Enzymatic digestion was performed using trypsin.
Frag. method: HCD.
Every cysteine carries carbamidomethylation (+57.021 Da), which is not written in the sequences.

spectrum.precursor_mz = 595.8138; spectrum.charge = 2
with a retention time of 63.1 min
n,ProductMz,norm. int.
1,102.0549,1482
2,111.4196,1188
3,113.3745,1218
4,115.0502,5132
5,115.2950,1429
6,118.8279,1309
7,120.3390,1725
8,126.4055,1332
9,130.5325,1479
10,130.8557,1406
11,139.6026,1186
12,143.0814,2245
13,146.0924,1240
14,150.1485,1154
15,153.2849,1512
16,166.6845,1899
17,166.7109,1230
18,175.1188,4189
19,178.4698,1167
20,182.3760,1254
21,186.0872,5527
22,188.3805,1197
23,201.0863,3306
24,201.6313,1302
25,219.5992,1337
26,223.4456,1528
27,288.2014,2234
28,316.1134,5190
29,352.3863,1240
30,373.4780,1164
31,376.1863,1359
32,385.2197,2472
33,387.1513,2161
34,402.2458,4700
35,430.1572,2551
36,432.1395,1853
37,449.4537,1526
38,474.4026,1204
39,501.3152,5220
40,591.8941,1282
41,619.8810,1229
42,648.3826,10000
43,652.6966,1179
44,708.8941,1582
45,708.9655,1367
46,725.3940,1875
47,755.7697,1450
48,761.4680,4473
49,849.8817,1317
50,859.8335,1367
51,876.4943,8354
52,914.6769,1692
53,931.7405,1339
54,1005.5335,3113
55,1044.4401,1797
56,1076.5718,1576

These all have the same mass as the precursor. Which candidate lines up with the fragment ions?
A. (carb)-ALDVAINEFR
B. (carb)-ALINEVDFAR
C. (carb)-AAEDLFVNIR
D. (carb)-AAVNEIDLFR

C
A count of matched b and y ions gives 3 for A, 3 for B, 12 for C and 5 for D.

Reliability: 0.99
Annotated peaks: 175.1188 [y1], 288.2014 [y2], 402.2458 [y3], 501.3152 [y4], 648.3826 [y5], 761.4680 [y6], 876.4943 [y7], 1005.5335 [y8], 1076.5718 [y9], 115.0502 [b1], 186.0872 [b2], 430.1572 [b4], 385.2197 [y3-NH3], 201.0863 [internal-AE], 316.1134 [internal-AED], 376.1863 [internal-DLF], 102.0549 [immonium E]